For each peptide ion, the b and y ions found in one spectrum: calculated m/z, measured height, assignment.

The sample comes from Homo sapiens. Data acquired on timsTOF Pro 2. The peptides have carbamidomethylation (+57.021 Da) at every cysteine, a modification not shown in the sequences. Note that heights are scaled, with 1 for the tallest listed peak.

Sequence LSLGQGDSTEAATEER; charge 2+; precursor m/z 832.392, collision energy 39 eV
314.2074:0.12 b3+
371.2289:0.47 b4+
433.2041:0.38 y3+
499.2875:1.00 b5+
534.2518:0.92 y4+
556.3090:0.60 b6+
605.2889:0.90 y5+
671.3359:0.45 b7+
676.3260:0.64 y6+
758.3679:0.60 b8+
805.3687:0.54 y7+
859.4156:0.41 b9+
906.4163:0.73 y8+
993.4484:0.73 y9+
1059.4952:0.43 b11+
1108.4753:0.40 y10+
1165.4967:0.65 y11+
1293.5553:0.50 y12+
1350.5768:0.15 y13+

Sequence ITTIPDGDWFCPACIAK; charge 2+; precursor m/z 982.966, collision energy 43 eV
316.1867:0.62 b3+
429.2708:0.91 b4+
526.3235:0.99 b5+
659.3545:0.21 y6+
813.3989:1.00 b8+

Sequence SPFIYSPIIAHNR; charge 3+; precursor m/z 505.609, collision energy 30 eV
410.7430:0.16 y7++
426.2208:0.70 y3+
445.2445:1.00 b4+
454.2591:0.51 y8++
497.2579:0.37 y4+
608.3079:0.76 b5+
610.3420:0.68 y5+
723.4260:0.13 y6+
820.4788:0.52 y7+
907.5108:0.33 y8+
1070.5741:0.39 y9+
1183.6582:0.56 y10+

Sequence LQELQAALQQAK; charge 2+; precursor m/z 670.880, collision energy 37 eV
242.1499:0.74 b2+
346.2085:0.58 y3+
371.1925:0.85 b3+
474.2671:0.66 y4+
484.2766:0.46 b4+
587.3511:0.29 y5+
612.3351:0.33 b5+
658.3882:0.42 y6+
683.3723:0.56 b6+
729.4254:0.85 y7+
754.4094:0.43 b7+
857.4839:1.00 y8+
970.5680:0.47 y9+
1099.6106:0.64 y10+

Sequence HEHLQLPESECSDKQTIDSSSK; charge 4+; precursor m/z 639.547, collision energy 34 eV
234.1448:0.61 y2+
321.1768:0.16 y3+
323.1588:1.00 b5++
379.7008:0.58 b6++
404.1677:0.89 b3+
408.2089:0.48 y4+
428.2272:0.60 b7++
497.2642:0.64 y9++
517.2518:0.37 b4+
523.2358:0.50 y5+
536.2645:0.81 b9++
598.2937:0.66 y11++
600.7858:0.76 b10++
636.3199:0.56 y6+
645.3104:0.15 b5+
678.3090:0.59 y12++
737.3676:0.34 y7+
758.3944:0.58 b6+
786.3463:0.53 y14++
850.8676:0.51 y15++
899.3940:0.55 y16++
955.9360:0.75 y17++
960.4313:0.47 b16++
993.5211:0.67 y9+
1108.5481:0.14 y10+

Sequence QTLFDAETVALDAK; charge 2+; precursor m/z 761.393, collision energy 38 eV
517.2980:0.98 y5+
717.4141:0.94 y7+
846.4567:1.00 y8+
917.4938:0.71 y9+
1032.5208:0.74 y10+
1179.5892:0.95 y11+

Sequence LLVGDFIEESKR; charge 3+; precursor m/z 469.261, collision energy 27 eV
227.1754:0.82 b2+
390.2459:0.28 y3+
454.7455:0.64 y7++
498.2922:0.40 b5+
512.2589:0.54 y8++
519.2885:0.20 y4+
540.7697:0.62 y9++
590.3038:1.00 y10++
646.8459:0.31 y11++
648.3311:0.45 y5+
761.4152:0.61 y6+
908.4836:0.08 y7+
1023.5106:0.27 y8+
1080.5320:0.24 y9+

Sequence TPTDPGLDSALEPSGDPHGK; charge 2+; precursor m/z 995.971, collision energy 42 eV
341.1932:0.71 y3+
415.1823:1.00 b4+
438.2459:0.74 y4+
794.3792:0.59 y8+
923.4218:0.70 y9+
955.4367:0.12 b10+
1068.5208:0.40 b11+
1194.5750:0.46 y12+
1197.5634:0.41 b12+
1553.6965:0.69 b16+

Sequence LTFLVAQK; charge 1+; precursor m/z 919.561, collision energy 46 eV
445.2769:0.68 y4+
475.2915:0.56 b4+
558.3610:0.76 y5+
574.3599:1.00 b5+
645.3970:0.36 b6+
705.4294:0.99 y6+
773.4556:0.83 b7+

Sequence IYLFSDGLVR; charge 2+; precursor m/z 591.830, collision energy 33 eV
277.1547:1.00 b2+
390.2387:0.58 b3+
559.3198:0.43 y5+
646.3519:0.45 y6+
793.4203:0.40 y7+
906.5043:0.55 y8+
1069.5676:0.16 y9+

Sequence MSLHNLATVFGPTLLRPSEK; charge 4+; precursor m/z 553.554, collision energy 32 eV
332.1638:0.49 b3+
460.2402:0.61 y4+
469.2228:0.41 b4+
472.2822:0.42 y8++
520.8086:0.66 y9++
549.3193:1.00 y10++
583.2657:0.43 b5+
616.3413:0.49 y5+
622.8535:0.53 y11++
672.3877:0.57 y12++
696.3497:0.61 b6+
729.4254:0.59 y6+
767.3868:0.25 b7+
842.5094:0.14 y7+
868.4346:0.44 b8+
943.5571:0.24 y8+
967.5030:0.29 b9+
1040.5811:0.04 y19++
1040.6099:0.38 y9+
1097.6313:0.13 y10+
1244.6997:0.24 y11+

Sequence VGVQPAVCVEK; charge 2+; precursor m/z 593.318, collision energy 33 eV
256.1656:0.18 b3+
276.1554:0.23 y2+
375.2238:0.45 y3+
384.2242:0.24 b4+
481.2769:0.23 b5+
535.2545:0.45 y4+
552.3140:0.35 b6+
634.3229:0.16 y5+
651.3824:0.12 b7+
705.3600:0.14 y6+
802.4128:1.00 y7+
811.4131:0.16 b8+
930.4713:0.33 y8+
1086.5612:0.17 y10+